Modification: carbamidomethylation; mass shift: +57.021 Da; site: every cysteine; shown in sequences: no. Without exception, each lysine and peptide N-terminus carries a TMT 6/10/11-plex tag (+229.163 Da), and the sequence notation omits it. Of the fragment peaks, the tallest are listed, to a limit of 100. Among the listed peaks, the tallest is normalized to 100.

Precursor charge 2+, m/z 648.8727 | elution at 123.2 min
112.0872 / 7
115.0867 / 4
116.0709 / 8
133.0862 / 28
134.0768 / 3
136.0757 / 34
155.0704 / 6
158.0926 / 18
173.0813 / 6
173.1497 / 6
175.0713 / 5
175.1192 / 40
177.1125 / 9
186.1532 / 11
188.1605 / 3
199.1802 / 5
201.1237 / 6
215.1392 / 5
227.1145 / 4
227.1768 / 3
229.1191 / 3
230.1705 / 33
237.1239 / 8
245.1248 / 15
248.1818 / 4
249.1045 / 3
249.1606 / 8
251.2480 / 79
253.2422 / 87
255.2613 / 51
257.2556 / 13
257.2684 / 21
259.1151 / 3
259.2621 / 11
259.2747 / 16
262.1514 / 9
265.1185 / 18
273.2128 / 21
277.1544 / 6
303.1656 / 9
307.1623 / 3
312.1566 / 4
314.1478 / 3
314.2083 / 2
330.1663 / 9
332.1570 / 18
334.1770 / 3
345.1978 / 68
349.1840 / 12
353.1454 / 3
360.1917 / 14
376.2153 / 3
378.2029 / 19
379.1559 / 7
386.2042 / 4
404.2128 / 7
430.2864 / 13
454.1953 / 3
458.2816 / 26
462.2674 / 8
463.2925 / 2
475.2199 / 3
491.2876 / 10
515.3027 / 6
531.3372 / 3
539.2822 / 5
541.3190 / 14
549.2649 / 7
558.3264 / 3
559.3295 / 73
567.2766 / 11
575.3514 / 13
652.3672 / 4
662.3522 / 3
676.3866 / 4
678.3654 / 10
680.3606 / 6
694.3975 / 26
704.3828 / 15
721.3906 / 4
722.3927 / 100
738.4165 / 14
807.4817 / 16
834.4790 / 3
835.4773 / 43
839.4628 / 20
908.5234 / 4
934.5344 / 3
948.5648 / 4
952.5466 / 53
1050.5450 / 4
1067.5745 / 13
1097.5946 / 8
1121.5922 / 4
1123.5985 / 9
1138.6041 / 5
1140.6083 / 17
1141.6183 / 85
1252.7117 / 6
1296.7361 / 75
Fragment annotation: 175.1192 (y1); 262.1514 (y2); 349.1840 (y3); 462.2674 (y4); 575.3514 (y5); 738.4165 (y6); 839.4628 (y7); 952.5466 (y8); 345.1978 (b1); 458.2816 (b2); 559.3295 (b3); 722.3927 (b4); 835.4773 (b5); 948.5648 (b6); 158.0926 (y1-17); 245.1248 (y2-17); 332.1570 (y3-17); 558.3264 (y5-17); 721.3906 (y6-17); 934.5344 (y8-18); 541.3190 (b3-18); 704.3828 (b4-18); 430.2864 (a2); 531.3372 (a3); 694.3975 (a4); 807.4817 (a5); 1296.7361 (p); 314.2083 (LIS internal); 360.1917 (ITY-18 internal); 378.2029 (ITY internal); 491.2876 (ITYL internal); 112.0872 (Imm-R-17); 136.0757 (Imm-Y); 230.1705 (whole tag)
Ranking:
1. DITYLISSR | 0.99
Modifications: only the fixed ones
Elemental formula: C55[13C]4H98N13[15N]O18
Matched intensity: 53%
Bonds covered: 8 of 8
Organism: Cyprinodon variegatus

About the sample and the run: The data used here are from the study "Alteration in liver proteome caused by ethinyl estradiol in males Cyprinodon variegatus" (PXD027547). Derived from Cyprinodon variegatus. Sample details: run type: fraction series; material: liver; sex: male; TMT mix: 5 ethinyl estradiol 100 ng/L pools and 5 solvent control (DMSO) pools; time: 7 days exposure. The proteins had been digested by trypsin. Spectra were acquired on LTQ Orbitrap Elite.